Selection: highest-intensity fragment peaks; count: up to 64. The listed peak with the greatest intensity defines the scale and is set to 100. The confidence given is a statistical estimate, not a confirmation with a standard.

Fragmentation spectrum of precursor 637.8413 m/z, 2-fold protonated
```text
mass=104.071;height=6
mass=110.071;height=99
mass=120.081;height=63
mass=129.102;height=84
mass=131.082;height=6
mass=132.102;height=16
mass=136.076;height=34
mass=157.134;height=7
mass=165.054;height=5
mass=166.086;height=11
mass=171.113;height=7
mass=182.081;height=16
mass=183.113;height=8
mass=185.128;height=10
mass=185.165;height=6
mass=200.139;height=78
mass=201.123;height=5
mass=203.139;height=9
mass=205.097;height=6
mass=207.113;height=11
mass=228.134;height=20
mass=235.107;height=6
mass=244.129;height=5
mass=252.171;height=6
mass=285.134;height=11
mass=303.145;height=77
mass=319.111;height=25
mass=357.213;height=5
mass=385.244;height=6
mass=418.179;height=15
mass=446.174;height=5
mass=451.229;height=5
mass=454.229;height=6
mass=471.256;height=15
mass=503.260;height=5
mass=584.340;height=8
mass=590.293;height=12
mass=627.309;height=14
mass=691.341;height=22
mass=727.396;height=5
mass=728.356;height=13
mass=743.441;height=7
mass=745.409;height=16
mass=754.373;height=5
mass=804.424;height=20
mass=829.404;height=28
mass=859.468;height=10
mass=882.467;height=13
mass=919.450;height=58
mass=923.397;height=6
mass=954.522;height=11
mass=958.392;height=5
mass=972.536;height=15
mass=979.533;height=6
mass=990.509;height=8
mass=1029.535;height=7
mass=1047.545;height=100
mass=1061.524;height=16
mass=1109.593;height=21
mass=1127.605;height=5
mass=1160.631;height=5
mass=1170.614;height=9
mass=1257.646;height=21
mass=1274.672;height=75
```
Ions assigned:
y1	166.09
y2	303.15
y4	503.26
y5	590.29
y6	691.34
y7	804.42
y8	919.45
y9	1047.55
y10	1160.63
b2	228.13
b4	471.26
b5	584.34
b9	972.54
b10	1109.59
y2-H2O	285.13
y9-H2O	1029.54
b4-NH3	454.23
b9-H2O	954.52
a2	200.14
precursor	1274.67
int(SI-H2O)	183.11
int(SI)	201.12
int(KD)	244.13
int(IKD)	357.21
H immonium	110.07
F immonium	120.08
Sequence: NIKDITSSIHF (secure, 99%)
Molecular formula: C57H91N15O18
Theoretical neutral mass: 1273.6667 Da
Precursor mass error: +1.1 ppm
Explained intensity: 61%
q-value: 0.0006
Source protein: Septin-9 (SEPTIN9, Q9UHD8)
Species: Homo sapiens
Observed mass: 1273.668 Da
Order not fixed by the main ion series: S8-I9

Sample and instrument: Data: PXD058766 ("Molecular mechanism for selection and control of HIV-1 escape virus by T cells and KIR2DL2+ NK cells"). Species in the dataset: Homo sapiens and Human immunodeficiency virus 1. These peptides were analyzed without prior protease digestion. Which instrument? Q Exactive HF.